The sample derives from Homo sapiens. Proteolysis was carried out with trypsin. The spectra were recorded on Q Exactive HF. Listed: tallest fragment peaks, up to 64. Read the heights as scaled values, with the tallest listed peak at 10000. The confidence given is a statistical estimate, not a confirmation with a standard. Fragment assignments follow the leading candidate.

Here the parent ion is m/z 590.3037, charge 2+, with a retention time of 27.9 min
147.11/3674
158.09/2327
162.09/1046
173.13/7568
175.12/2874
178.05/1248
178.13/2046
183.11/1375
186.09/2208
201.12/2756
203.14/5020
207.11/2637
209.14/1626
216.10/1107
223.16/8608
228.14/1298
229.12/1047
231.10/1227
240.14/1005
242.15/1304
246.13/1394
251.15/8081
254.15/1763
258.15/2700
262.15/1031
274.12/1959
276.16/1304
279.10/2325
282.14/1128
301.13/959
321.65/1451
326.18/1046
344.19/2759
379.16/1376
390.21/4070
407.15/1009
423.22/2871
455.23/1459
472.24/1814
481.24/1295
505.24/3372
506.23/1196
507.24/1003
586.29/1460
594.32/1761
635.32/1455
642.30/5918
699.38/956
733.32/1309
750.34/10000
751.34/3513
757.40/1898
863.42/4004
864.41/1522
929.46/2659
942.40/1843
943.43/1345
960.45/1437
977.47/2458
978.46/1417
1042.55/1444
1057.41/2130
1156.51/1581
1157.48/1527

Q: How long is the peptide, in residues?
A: It has 10 residues.

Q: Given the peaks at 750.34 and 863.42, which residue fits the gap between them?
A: The spacing of 113.08 matches leucine or isoleucine (L/I), whose residue mass is 113.08.

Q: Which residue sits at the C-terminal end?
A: The residue is leucine or isoleucine (L/I).

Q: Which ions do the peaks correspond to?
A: y2 203.14, b3 344.19, b4 472.24, b5 635.32, b6 750.34, b7 863.42, b8 977.47, b3-H2O 326.18, b4-NH3 455.23, b6-NH3 733.32, b8-NH3 960.45, int(QYD) 407.15, int(YDLN) 506.23

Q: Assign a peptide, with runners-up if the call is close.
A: KSQQYDLNAL
Estimated probability: 99%

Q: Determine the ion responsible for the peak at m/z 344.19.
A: The signal at m/z 344.19 is annotated b3: the first 3 residues (KSQ), charge 1+.

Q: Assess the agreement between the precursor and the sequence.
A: A theoretical m/z of 590.3039 puts the error at -0.3 ppm.